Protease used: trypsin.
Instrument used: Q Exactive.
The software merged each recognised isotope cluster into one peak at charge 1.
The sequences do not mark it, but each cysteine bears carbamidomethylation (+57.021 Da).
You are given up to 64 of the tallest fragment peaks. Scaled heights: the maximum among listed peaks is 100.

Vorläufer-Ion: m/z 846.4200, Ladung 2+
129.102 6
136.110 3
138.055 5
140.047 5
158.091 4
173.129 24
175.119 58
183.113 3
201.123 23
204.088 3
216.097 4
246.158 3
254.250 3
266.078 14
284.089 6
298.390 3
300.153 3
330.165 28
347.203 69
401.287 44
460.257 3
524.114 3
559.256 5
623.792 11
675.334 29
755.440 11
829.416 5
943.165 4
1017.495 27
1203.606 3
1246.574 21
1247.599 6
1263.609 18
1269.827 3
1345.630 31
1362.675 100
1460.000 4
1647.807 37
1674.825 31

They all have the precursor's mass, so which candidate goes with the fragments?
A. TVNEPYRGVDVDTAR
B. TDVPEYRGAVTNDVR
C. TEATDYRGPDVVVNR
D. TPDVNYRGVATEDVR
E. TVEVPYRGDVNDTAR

Option E: TVEVPYRGDVNDTAR. Ion types: b and y; matched: 5 for A, 1 for B, 1 for C, 1 for D and 10 for E.

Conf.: near certain
Interpreted peaks: 175.119 is y1; 246.158 is y2; 347.203 is y3; 675.334 is y6; 1263.609 is y11; 1362.675 is y12; 201.123 is b2; 330.165 is b3; 1017.495 is b9; 1345.630 is b12; 158.091 is y1-NH3; 559.256 is y5-NH3; 1246.574 is y11-NH3; 623.792 is y11-NH3^2; 183.113 is b2-H2O; 173.129 is a2